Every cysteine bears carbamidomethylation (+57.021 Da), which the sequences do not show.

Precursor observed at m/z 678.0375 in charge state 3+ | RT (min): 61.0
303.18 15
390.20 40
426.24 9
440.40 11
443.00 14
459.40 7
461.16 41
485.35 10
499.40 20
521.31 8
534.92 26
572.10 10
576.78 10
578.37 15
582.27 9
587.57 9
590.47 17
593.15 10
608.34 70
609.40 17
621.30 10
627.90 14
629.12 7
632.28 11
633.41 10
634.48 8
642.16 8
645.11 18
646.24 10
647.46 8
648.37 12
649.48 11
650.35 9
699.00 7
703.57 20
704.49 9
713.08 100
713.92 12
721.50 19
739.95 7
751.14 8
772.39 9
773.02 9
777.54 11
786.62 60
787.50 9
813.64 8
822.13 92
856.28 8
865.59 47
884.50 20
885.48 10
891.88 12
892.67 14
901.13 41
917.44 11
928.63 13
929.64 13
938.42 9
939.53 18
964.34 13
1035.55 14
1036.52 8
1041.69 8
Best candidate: RLVAPPSYIADQLFASAGR (confidence 0.99)
Mods: none | Elemental formula: C92H146N26O26 | Calculated mass: 2031.0902 Da | Mass error: +0.3 ppm | Bond coverage: 10 of 18 | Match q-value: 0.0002 | Protein match: 3-ketoacyl-CoA reductase (TCDM_06071, V5BCN8) | Protein positions: 255-273 | Protein's organism: Trypanosoma cruzi | Order not shown by the fragments: L2-A4, P5-Y8, D11-L13, G18-R19
Fragment matches:
* 303.18 = y3
* 390.20 = y4
* 440.40 = b4
* 443.00 = b8^2
* 461.16 = y5
* 499.40 = b9^2
* 534.92 = b10^2
* 608.34 = y6
* 609.40 = y6 13C
* 713.08 = b13^2
* 721.50 = y7 or b7
* 786.62 = b14^2
* 822.13 = b15^2
* 865.59 = b16^2
* 884.50 = b8
* 885.48 = b8 13C
* 901.13 = b17^2
* 929.64 = b18^2 or y18-H2O^2
* 938.42 = y18^2
* 1035.55 = y10
* 1036.52 = y10 13C

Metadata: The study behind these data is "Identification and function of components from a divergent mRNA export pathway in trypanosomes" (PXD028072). The sample analysed here came from Trypanosoma cruzi Dm28c. Sample details: strain: Dm28c; genotype: wild type. The proteins were cleaved with trypsin. Spectrometer: LTQ Orbitrap XL ETD. Expect fragment mass errors of up to 0.5 m/z.